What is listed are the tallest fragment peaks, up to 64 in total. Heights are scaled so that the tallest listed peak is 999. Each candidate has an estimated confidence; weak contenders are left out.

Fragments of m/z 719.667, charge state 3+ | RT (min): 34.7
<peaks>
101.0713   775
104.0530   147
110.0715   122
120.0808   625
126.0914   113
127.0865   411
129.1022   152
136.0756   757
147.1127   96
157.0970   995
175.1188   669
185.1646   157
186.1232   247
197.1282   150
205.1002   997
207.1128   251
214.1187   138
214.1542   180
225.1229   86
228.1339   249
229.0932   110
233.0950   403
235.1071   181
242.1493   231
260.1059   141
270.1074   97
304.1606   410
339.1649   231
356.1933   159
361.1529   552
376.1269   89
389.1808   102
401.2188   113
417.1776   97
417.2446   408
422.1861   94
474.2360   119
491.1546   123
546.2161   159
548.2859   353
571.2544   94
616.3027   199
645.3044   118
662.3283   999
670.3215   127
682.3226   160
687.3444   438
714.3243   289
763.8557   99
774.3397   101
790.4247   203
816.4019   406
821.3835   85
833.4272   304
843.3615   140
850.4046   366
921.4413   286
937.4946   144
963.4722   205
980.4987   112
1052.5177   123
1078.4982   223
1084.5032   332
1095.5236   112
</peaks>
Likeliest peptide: TMQLNVGGNM[+15.9949]DFK[+43.0058]NMLER (confidence 90%)
Bonds covered: 12 of 17
Species: Streptomyces coelicolor
Measured neutral mass: 2155.979 Da
Peak identities:
ion	m/z
imm(Q)	101.0713
imm(M)	104.0530
imm(F)	120.0808
int. VG-CO	129.1022
int. VG	157.0970
y1	175.1188
int. NV-CO	186.1232
a2	205.1002
int. NV	214.1187
int. QL-CO	214.1542
int. LN	228.1339
int. GGN	229.0932
b2	233.0950
int. QL	242.1493
int. MQ	260.1059
y2	304.1606
int. QLN	356.1933
b3	361.1529
int. GGNM[+15.9949]	376.1269
y3	417.2446
b4	474.2360
y4	548.2859
b5-NH3	571.2544
y5-NH3	645.3044
y5	662.3283
b6-NH3	670.3215
b6	687.3444
y6-NH3	816.4019
y6	833.4272
y7-NH3	963.4722
y7	980.4987
y8-NH3	1078.4982
y8	1095.5236

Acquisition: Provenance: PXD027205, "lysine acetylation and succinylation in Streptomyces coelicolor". The sample derives from Streptomyces coelicolor. Sample conditions: strain: M145; material: mycelium cells; medium: TSB with 50 mM glucose; time: log phase, 2 days. Peptides were generated by digestion with trypsin. These are HCD spectra acquired on Q Exactive HF-X.